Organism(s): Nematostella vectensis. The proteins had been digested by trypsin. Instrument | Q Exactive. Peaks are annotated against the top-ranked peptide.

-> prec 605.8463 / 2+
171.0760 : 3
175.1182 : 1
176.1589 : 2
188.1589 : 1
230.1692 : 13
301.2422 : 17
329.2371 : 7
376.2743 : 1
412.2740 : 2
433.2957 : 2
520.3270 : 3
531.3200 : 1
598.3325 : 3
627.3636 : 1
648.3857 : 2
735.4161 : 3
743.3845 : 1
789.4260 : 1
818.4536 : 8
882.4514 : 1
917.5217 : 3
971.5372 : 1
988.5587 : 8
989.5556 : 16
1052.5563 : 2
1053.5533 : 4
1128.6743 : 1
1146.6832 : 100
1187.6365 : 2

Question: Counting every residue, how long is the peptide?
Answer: Residue count: 7.

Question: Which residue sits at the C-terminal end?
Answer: Lysine, K.

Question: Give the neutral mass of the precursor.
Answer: 1209.678 Da, where the mass equals 2 times (m/z − 1.00728).

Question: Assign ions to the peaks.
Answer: intact tag 230.17, a1 301.24, b1 329.24, y1 376.27, b2-CH4SO 412.27, y2 433.30, y3 520.33, b4-CH4SO 627.36, y4 648.39, y5 735.42, y6-CH4SO 818.45, y6 882.45

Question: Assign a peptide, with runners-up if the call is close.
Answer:
* (+229.16)-VM(+15.99)SQSGK(+229.16) 99%

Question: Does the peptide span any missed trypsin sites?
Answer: Missed cleavages: none.